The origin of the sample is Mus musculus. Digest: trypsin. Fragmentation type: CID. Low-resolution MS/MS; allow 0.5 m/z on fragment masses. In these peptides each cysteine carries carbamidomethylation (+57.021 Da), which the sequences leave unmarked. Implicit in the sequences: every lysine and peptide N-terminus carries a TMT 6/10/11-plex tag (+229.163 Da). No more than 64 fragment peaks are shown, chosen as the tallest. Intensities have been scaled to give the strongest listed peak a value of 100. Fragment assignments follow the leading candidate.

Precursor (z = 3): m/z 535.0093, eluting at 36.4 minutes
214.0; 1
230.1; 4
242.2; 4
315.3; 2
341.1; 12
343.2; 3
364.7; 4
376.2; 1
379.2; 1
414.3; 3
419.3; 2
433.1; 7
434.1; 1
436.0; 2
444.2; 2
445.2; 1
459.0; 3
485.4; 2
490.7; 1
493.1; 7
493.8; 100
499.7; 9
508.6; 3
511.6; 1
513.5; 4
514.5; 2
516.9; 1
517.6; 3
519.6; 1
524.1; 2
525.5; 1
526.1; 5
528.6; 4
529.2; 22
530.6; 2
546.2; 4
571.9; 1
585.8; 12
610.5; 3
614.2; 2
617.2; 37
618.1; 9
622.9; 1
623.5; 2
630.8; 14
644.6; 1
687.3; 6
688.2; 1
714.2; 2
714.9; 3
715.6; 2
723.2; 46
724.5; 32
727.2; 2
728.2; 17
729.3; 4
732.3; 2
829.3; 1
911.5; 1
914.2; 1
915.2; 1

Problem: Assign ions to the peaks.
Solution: y2 +GK (433.1), y3 +I (546.2), y4 +A (617.2), y5 +D (732.3), y8++ +GKN (630.8), b1 +I (343.2), b5++ (493.8), b7++ +AI (585.8), y2 13C (434.1), y4 13C (618.1)

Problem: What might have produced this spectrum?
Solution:
1. IGKNDAIGK	near certain, 99%

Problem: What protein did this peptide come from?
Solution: Synaptotagmin-1 (Syt1, P46096), residues 367 to 375.